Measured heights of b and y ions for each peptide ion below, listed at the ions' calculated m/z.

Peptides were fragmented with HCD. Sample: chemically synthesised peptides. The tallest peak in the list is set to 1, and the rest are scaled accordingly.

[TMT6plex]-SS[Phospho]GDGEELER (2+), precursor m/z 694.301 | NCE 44
> 175.119 1.000 = y1
> 304.162 0.090 = y2
> 317.202 0.140 = b1
> 417.246 0.170 = y3
> 546.288 0.170 = y4
> 732.352 0.440 = y6
> 904.401 0.070 = y8

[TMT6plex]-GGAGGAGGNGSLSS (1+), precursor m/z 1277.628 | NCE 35
> 287.192 0.250 = b1
> 344.213 0.410 = b2
> 415.250 0.630 = b3
> 472.272 0.520 = b4
> 529.293 1.000 = b5
> 600.330 0.840 = b6
> 657.352 0.640 = b7
> 714.373 0.420 = b8
> 828.416 0.650 = b9
> 885.438 0.510 = b10
> 972.470 0.880 = b11
> 1085.554 0.310 = b12

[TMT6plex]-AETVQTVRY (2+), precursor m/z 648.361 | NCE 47
> 182.081 0.020 = y1
> 301.207 0.230 = b1
> 338.182 0.070 = y2
> 430.250 0.540 = b2
> 437.251 0.040 = y3
> 531.298 1.000 = b3
> 538.298 0.030 = y4
> 630.366 0.460 = b4
> 666.357 0.030 = y5
> 758.425 0.240 = b5
> 765.425 0.020 = y6
> 859.472 0.050 = b6
> 866.473 0.030 = y7

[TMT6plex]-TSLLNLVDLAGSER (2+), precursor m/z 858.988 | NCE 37
> 175.119 0.400 = y1
> 304.162 0.030 = y2
> 331.218 0.250 = b1
> 391.194 0.030 = y3
> 418.250 0.310 = b2
> 448.215 0.080 = y4
> 519.252 0.090 = y5
> 531.334 0.400 = b3
> 632.336 1.000 = y6
> 644.418 0.290 = b4
> 747.363 0.120 = y7
> 758.461 0.420 = b5
> 846.432 0.120 = y8
> 871.545 0.250 = b6
> 959.516 0.100 = y9
> 970.613 0.120 = b7
> 1073.559 0.200 = y10
> 1085.640 0.410 = b8
> 1186.643 0.160 = y11
> 1198.724 0.060 = b9
> 1269.762 0.040 = b10
> 1299.727 0.070 = y12
> 1326.783 0.020 = b11
> 1386.759 0.150 = y13
> 1542.858 0.060 = b13